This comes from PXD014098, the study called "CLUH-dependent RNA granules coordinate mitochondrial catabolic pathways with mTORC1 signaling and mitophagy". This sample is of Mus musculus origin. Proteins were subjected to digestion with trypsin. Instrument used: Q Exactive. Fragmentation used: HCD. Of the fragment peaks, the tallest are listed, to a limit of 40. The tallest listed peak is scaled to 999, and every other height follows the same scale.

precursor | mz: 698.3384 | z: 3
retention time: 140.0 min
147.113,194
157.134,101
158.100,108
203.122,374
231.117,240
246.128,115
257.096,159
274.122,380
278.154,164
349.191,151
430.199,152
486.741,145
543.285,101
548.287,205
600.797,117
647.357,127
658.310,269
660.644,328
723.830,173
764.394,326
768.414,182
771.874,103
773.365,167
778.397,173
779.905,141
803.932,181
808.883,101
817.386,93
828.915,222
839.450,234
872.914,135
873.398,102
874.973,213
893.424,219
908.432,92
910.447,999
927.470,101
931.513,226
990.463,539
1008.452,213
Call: IC(+57.02)YEHRLIDDMVAQAMK
Match probability: 0.99
Alternatives: none
Theoretical neutral mass: 2091.9904 Da
Precursor mass error: +1.4 ppm
Matched intensity: 77%
Bonds covered: 15 of 16
Precursor neutral mass: 2091.993 Da
Fragment matches:
  147.113 y(1)
  278.154 y(2)
  349.191 y(3)
  548.287 y(5)
  647.357 y(6)
  778.397 y(7)
  893.424 y(8)
  1008.452 y(9)
  764.394 y(13) 2+
  828.915 y(14) 2+
  910.447 y(15) 2+
  990.463 y(16) 2+
  660.644 y(16) 3+
  274.122 b(2)
  430.199 b(6) 2+
  486.741 b(7) 2+
  543.285 b(8) 2+
  600.797 b(9) 2+
  658.310 b(10) 2+
  723.830 b(11) 2+
  773.365 b(12) 2+
  808.883 b(13) 2+
  872.914 b(14) 2+
  908.432 b(15) 2+
  246.128 a(2)
  203.122 int. MV-CO
  231.117 int. MV